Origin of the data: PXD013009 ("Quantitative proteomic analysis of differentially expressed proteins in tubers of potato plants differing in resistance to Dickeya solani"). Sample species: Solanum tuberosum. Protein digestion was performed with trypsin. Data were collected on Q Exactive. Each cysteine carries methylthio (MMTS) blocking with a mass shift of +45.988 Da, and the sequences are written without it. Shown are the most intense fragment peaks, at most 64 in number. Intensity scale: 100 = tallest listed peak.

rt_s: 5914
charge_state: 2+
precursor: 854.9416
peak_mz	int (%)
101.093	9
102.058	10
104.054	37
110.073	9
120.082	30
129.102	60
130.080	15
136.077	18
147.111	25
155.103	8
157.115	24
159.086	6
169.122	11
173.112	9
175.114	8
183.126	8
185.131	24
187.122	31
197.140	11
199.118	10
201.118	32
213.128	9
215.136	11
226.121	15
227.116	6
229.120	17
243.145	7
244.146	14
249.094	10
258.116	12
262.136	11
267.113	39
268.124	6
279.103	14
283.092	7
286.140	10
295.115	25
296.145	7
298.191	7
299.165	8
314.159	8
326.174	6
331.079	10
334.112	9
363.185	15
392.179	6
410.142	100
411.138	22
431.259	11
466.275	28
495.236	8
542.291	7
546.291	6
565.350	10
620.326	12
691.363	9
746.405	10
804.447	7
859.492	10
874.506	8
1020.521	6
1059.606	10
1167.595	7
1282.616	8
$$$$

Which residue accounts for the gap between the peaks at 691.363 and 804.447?
Subtraction gives 113.084, which matches the residue mass of leucine or isoleucine (L/I) (113.084).

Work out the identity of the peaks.
120.082 → imm F
129.102 → y1-H2O
147.111 → y1
226.121 → b2-NH3
243.145 → b2
262.136 → y2
363.185 → y3
542.291 → b5
620.326 → y6
691.363 → y7
804.447 → y8
1020.521 → y10
1167.595 → y11
1282.616 → y12

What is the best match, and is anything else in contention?
KNALDFTDLAGSLTDK (very high, 99%)

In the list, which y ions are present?
y1, y2, y3, y6, y7, y8, y10, y11 and y12.